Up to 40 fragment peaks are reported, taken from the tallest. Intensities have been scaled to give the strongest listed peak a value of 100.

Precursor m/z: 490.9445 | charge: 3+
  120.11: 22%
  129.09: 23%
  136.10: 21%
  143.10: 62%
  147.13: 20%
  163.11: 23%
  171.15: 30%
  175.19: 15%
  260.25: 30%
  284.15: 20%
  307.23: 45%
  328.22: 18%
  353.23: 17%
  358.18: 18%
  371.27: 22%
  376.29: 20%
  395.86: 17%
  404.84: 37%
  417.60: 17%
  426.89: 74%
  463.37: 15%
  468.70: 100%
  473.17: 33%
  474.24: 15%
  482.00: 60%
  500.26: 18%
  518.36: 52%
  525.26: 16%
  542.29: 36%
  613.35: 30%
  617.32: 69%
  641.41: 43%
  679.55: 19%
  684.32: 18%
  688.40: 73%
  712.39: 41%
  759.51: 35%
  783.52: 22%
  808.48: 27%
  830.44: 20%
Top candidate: GIDK(cam)AVAAAVEELK
ID confidence: 70%
Neutral mass: 1469.812 Da
Peak annotations: y1 = 147.13 | y2 = 260.25 | y4 = 518.36 | y5 = 617.32 | y6 = 688.40 | y7 = 759.51 | y8 = 830.44 | b2 = 171.15 | b5 = 542.29 | b6 = 641.41 | b7 = 712.39 | b8 = 783.52 | y1-H2O = 129.09 | y4-H2O = 500.26 | b5-NH3 = 525.26 | a2 = 143.10 | y3-H2O or y7-H2O 2+ = 371.27

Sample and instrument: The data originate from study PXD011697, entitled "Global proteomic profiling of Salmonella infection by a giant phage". Origin (species): Salmonella phage SPN3US. The protease used was trypsin. The peptides were measured on Orbitrap Fusion Lumos. Fragments were measured at unit resolution, so match them within 0.5 m/z.